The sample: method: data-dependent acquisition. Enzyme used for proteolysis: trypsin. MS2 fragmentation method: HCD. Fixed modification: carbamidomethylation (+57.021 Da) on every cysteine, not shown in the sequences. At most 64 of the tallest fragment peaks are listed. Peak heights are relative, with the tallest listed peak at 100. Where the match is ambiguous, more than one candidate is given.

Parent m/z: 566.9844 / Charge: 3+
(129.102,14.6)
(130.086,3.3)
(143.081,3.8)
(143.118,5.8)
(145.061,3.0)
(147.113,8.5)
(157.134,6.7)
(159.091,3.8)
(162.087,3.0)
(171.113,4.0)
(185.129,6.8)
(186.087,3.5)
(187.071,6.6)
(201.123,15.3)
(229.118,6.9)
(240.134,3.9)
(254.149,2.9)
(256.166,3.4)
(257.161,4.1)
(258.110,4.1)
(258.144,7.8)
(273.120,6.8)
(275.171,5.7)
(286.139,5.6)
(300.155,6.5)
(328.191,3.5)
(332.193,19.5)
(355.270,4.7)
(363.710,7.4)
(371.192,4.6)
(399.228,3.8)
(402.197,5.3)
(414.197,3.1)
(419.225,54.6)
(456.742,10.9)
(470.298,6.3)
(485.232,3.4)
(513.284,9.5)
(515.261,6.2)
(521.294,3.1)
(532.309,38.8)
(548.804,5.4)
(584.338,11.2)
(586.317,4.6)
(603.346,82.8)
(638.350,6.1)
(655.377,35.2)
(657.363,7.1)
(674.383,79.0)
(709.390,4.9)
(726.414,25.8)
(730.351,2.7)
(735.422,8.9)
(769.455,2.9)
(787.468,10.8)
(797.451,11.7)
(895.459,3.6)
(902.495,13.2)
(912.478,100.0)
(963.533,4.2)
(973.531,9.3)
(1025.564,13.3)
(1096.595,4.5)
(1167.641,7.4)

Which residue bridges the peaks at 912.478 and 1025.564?
A difference of 113.086 is observed; it matches leucine or isoleucine (L/I), residue mass 113.084.

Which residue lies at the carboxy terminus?
Lysine, i.e. K.

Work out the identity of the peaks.
147.113 (y1), 275.171 (y2), 332.193 (y3), 419.225 (y4), 532.309 (y5), 603.346 (y6), 674.383 (y7), 787.468 (y8), 902.495 (y9), 973.531 (y10), 355.270 (b3), 470.298 (b4), 584.338 (b5), 655.377 (b6), 328.191 (b6 2+), 726.414 (b7), 363.710 (b7 2+), 797.451 (b8), 399.228 (b8 2+), 912.478 (b9), 456.742 (b9 2+), 1025.564 (b10), 513.284 (b10 2+), 1096.595 (b11), 548.804 (b11 2+), 1167.641 (b12), 129.102 (y1-H2O), 130.086 (y1-NH3), 257.161 (y2-H2O), 258.144 (y2-NH3), 402.197 (y4-NH3), 586.317 (y6-NH3), 657.363 (y7-NH3), 769.455 (y8-H2O), 638.350 (b6-NH3), 709.390 (b7-NH3), 895.459 (b9-NH3), 143.081 (int AA), 145.061 (int SG), 157.134 (int LA-CO), 185.129 (int LA), 186.087 (int NA), 187.071 (int AD), 201.123 (int IS), 229.118 (int LD), 256.166 (int LAA), 258.110 (int AAD), 273.120 (int SGQ), 300.155 (int ADL), 371.192 (int AADL), 414.197 (int LDNA)

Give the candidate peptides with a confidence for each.
  KLLDNAAADLAAISGQK (very strong, 99%)

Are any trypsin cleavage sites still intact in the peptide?
1; cleavage was missed after K1.